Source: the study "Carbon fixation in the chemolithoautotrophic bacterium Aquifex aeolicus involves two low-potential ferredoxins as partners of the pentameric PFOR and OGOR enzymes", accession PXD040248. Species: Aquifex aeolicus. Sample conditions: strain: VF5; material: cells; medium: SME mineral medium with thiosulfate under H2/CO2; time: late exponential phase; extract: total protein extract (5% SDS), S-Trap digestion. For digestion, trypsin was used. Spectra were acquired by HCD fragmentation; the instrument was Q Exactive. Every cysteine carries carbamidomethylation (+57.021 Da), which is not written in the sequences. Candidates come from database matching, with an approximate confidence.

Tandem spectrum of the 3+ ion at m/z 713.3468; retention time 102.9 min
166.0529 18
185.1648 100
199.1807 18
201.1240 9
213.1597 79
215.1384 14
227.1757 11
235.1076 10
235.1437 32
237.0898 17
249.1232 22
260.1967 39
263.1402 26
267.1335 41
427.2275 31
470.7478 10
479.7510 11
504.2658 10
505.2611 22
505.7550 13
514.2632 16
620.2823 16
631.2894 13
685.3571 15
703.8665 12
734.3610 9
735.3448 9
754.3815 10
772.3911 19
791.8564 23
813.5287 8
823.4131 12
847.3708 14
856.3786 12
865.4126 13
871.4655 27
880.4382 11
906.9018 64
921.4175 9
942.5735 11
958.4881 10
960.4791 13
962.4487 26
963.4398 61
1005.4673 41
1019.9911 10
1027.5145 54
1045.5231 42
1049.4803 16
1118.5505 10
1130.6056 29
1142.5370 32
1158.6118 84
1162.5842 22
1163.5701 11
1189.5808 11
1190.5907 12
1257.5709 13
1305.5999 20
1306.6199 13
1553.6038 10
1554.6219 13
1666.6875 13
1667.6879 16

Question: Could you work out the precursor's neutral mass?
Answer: Taking the proton mass 1.00728 off the m/z and then multiplying by 3 gives 2137.019 Da.

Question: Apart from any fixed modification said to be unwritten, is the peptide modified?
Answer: Modifications to report: none.

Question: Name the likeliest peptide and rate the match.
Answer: VLITENYYHGVDTEEDLK
Est. probability: 99%
Alternative assignments: n/a

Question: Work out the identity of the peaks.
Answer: 185.1648 a2, 213.1597 b2, 260.1967 y2, 504.2658 y4, 734.3610 y6, 791.8564 y13++, 847.3708 y14-H2O++, 856.3786 y14++, 906.9018 y15++, 963.4398 y16++, 1005.4673 y9, 1019.9911 y17++, 1142.5370 y10, 1162.5842 a10, 1190.5907 b10, 1305.5999 y11
Apparently also in the isolation window: RIQEGTSVSSLFT/2 at m/z 712.87, with 267.1335 y2, 772.3911 b7, 871.4655 b8, 1045.5231 b10, 1158.6118 b11